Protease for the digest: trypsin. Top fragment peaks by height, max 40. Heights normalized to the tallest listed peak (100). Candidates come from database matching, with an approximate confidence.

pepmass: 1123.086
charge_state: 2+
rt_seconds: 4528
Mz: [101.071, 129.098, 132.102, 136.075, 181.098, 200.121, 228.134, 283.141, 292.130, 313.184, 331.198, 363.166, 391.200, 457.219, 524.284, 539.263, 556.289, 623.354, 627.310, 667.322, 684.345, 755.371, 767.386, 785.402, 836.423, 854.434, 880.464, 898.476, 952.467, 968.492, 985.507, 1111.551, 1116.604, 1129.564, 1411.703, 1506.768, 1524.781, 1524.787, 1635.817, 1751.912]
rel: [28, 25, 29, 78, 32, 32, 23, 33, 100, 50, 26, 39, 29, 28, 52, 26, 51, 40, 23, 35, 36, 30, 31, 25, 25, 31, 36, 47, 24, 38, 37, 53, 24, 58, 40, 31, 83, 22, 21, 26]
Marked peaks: {"132.102": "y1", "331.198": "y3", "1116.604": "y10", "457.219": "b4", "556.289": "b5", "684.345": "b6", "785.402": "b7", "898.476": "b8", "985.507": "b9", "1129.564": "b11", "1411.703": "b14", "1524.781": "b15", "1751.912": "b17", "313.184": "y3-H2O", "539.263": "b5-NH3", "667.322": "b6-NH3", "767.386": "b7-H2O", "880.464": "b8-H2O", "968.492": "b9-NH3", "1111.551": "b11-H2O", "1506.768": "b15-H2O", "1635.817": "b16-NH3", "228.134": "int VQ", "283.141": "int PAN", "292.130": "int YQ", "363.166": "int YQA", "391.200": "int QVY", "524.284": "int PANLQ", "623.354": "int PANLQV", "101.071": "imm Q", "136.075": "imm Y"}
Sequences that fit:
1. WGVNVQTLSGSPANLQVYQAL [95%]
Molecular formula: C101H157N27O31
Calculated monoisotopic mass: 2244.1539 Da
Matched intensity: 84%
Backbone bonds with an ion: 12 of 20